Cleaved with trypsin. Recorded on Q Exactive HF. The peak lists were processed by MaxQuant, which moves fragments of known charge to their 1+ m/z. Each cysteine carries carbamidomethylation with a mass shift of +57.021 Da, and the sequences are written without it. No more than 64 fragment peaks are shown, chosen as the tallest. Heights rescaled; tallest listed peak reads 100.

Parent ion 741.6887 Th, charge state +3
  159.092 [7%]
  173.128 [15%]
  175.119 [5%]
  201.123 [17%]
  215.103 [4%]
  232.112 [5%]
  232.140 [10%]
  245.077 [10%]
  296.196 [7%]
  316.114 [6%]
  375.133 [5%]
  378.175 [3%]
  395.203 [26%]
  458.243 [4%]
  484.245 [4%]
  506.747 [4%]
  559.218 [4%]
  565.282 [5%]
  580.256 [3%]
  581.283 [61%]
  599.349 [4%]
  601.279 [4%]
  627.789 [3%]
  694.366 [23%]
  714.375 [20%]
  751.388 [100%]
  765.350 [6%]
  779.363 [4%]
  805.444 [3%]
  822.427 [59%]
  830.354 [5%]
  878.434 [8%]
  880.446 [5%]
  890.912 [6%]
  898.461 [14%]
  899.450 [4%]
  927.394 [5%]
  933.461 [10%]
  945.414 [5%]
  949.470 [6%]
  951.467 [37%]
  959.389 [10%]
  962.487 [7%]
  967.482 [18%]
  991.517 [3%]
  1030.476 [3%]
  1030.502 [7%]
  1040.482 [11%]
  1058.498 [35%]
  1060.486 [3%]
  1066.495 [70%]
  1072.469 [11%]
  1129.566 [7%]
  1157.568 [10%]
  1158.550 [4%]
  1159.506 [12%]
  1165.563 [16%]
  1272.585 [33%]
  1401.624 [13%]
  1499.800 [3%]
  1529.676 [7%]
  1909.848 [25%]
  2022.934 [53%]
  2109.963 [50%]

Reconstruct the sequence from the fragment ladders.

The neutral mass calculated from the precursor m/z 741.6887 and charge 3+ is 2222.044 Da.

y ions read from the C-terminal end; the starting point is water plus a proton (19.018):
y1 175.119: +156.101 = R
y2 232.140: +57.021 = G
y3 395.203: +163.063 = Y
y4 581.283: +186.080 = W
y5 694.366: +113.083 = L/I
y6 751.388: +57.022 = G
y7 822.427: +71.039 = A
y8 951.467: +129.040 = E
y9 1066.495: +115.028 = D
y10 1165.563: +99.068 = V
y 1909.848: +744.285 = a gap of unknown composition
y 2022.934: +113.086 = L/I
y 2109.963: +87.029 = S
The last y ion falls 113.09 short of MH+, which corresponds to L/I

Start at 1.007 (a proton) and follow the b series from the N-terminus:
b2 201.123: +200.116 = possibly L/I + S, or T + V (order not shown)
b 599.349: +398.226 = a gap of unknown composition
b 714.375: +115.026 = D
b 898.461: +184.086 = possibly P + S (order not shown)
b 1058.498: +160.037 = C(+57.02)
b 1157.568: +99.070 = V
b 1272.585: +115.017 = D
b 1401.624: +129.039 = E
b 1529.676: +128.052 = possibly Q, or A + G (order not shown)

Given the precursor mass, the b ion at 599.349 and the y ion at 1909.848 break bonds that are 285.14 apart: possibly E + R, or V + W (order not shown)

The steps fix LSL[285.14]D[184.086]CVDEAGLWYGR, where a mass stands for residues that they leave open. L stands for leucine or isoleucine, which have the same mass.

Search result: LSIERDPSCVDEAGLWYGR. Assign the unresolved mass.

285.14 = ER (calculated 285.144)
184.086 = PS (calculated 184.085)
Whole peptide: calculated 2222.043 Da, measured 2222.044.

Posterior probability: 0.99
Matched peaks:
| m/z | ion |
|---|---|
| 751.388 | y6 |
| 1066.495 | y9 |
| 581.283 | y4 |
| 822.427 | y7 |
| 2022.934 | y17 |
| 2109.963 | y18 |
| 951.467 | y8 |
| 1058.498 | b9 |
| 1272.585 | b11 |
| 395.203 | y3 |
| 1909.848 | y16 |
| 694.366 | y5 |
| 714.375 | b6 |
| 201.123 | b2 |
| 1165.563 | y10 |
| 173.128 | a2 |
| 898.461 | b8 |
| 1401.624 | b12 |
| 1040.482 | b9-H2O |
| 933.461 | y8-H2O |
| 245.077 | int(DE) |
| 1157.568 | b10 |
| 232.140 | y2 |
| 1030.502 | a9 |
| 1529.676 | b14 |
| 296.196 | b3-H2O |
| 1129.566 | a10 |
| 159.092 | W immonium |
| 316.114 | int(DEA) |
| 890.912 | y15(2+) |
| 765.350 | b14(2+) |
| 880.446 | b8-H2O |
| 175.119 | y1 |
| 375.133 | int(CVD) |
| 599.349 | b5 |
| 559.218 | int(PSCVD) |
| 215.103 | int(VD) |
| 378.175 | y3-NH3 |
| 627.789 | b11-H2O(2+) |